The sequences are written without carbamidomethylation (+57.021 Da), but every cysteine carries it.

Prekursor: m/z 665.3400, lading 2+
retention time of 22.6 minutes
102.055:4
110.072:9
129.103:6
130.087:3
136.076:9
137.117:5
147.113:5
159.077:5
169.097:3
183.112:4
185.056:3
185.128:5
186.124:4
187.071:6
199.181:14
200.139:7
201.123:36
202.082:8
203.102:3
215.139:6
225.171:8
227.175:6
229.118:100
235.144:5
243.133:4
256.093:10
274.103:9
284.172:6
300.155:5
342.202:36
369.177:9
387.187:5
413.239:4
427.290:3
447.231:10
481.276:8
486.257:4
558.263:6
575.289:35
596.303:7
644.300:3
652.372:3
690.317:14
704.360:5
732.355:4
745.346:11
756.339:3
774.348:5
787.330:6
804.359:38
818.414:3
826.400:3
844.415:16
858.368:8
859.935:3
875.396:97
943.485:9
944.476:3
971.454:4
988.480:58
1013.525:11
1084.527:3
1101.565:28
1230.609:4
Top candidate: VEILANDQGNRT (possible, 50%); alternatively VEIIANDQGNRT (possible, 50%)
What each peak is, taking the likeliest candidate:
mz,ion
102.055,y1-H2O
185.128,internal-LA
199.181,internal-IL-CO
201.123,a2
215.139,internal-EI-CO
227.175,internal-IL
229.118,b2
243.133,internal-EI
342.202,b3
447.231,y4
558.263,y5-NH3
575.289,y5
690.317,y6
787.330,y7-NH3
804.359,y7
858.368,y8-NH3
875.396,y8
971.454,y9-NH3
988.480,y9
1101.565,y10
1230.609,y11

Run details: Biological source: Homo sapiens. The sample: strain: HEK293; material: cells; extract: total proteome; method: SILAC labelling; fraction: 10. Fragmented using HCD.